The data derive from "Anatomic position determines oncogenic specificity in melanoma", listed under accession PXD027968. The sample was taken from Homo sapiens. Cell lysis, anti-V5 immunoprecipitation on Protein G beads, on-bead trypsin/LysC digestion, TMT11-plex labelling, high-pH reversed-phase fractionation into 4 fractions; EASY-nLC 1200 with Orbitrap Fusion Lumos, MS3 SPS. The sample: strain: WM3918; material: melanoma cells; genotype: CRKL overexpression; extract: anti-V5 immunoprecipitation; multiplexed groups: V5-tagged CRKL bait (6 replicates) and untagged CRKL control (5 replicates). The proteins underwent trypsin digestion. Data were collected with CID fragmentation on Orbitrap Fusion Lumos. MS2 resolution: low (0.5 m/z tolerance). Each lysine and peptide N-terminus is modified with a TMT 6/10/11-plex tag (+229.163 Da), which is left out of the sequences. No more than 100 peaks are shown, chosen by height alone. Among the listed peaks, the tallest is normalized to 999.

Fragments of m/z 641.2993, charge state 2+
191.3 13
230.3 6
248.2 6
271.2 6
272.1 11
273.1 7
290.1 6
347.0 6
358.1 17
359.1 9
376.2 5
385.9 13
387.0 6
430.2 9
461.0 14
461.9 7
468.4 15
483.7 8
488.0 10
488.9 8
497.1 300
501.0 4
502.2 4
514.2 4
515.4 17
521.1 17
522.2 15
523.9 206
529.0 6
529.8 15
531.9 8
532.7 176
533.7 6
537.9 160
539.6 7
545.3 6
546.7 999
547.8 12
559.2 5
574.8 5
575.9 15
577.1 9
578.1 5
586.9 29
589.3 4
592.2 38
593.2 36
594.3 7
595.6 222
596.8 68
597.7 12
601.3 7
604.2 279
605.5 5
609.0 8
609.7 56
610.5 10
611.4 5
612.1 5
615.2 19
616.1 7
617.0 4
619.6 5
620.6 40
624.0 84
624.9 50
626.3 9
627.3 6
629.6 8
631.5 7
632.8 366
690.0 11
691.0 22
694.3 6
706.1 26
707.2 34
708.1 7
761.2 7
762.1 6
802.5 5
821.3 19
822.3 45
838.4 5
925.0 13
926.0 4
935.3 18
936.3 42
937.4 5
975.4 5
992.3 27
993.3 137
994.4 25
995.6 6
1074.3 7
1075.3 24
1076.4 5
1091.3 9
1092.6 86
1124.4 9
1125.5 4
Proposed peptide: QYANDNGVDG
Confidence: 90%
Modifications: only the fixed ones; Monoisotopic mass: 1280.5836 Da; Mass error: +0.3 ppm; Share of listed intensity explained: 2%; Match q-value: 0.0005; Protein: Immunoglobulin G-binding protein G (spg, P06654); Organism: Streptococcus sp.; Order not fixed by the main ion series: Q1-A3, D5-G7, V8-G10
Interpreted peaks:
ion	m/z
b3	592.2
b4	706.1
b7	992.3